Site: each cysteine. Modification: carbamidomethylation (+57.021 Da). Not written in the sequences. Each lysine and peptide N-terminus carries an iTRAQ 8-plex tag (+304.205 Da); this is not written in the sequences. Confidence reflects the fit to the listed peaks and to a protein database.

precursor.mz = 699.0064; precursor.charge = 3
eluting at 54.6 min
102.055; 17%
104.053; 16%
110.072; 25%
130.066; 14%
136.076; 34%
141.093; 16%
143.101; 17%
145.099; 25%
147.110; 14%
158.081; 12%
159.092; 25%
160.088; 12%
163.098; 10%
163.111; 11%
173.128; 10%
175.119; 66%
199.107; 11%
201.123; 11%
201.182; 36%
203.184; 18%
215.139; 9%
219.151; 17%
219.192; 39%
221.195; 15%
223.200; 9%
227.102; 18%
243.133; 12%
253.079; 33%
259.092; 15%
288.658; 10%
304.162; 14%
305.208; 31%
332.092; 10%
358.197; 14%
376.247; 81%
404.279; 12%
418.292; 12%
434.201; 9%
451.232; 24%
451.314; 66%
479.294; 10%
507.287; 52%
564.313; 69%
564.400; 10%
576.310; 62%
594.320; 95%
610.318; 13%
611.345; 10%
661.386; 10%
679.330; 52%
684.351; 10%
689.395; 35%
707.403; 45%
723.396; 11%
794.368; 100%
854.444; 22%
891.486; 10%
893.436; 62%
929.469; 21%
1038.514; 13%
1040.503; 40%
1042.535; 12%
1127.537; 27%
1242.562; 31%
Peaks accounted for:
Imm-E 102.055
Imm-M 104.053
internal-SI-CO 173.128
y1 175.119
internal-SI 201.123
y2 304.162
b1 376.247
y3-NH3 434.201
y3 451.232
a2 479.294
b2 507.287
y4 564.313
b3-H2O 576.310
b3 594.320
y5 679.330
b4-H2O 689.395
b4 707.403
y6 794.368
b5 854.444
y7 893.436
y8 1040.503
y9 1127.537
Interpretation: AMSIM[+15.9949]NSFVN[+0.9840]DIFER
Confidence: 99%
Calculated monoisotopic mass: 2094.0069 Da
Explained intensity: 55%
Precursor neutral mass: 2093.997 Da

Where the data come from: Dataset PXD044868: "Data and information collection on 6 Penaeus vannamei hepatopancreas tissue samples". Sample from Penaeus vannamei. Recorded for this sample: material: hepatopancreas; treatment: white spot syndrome virus infection; time: 12 h post infection. Digestion protease: trypsin. Data were collected on Q Exactive HF.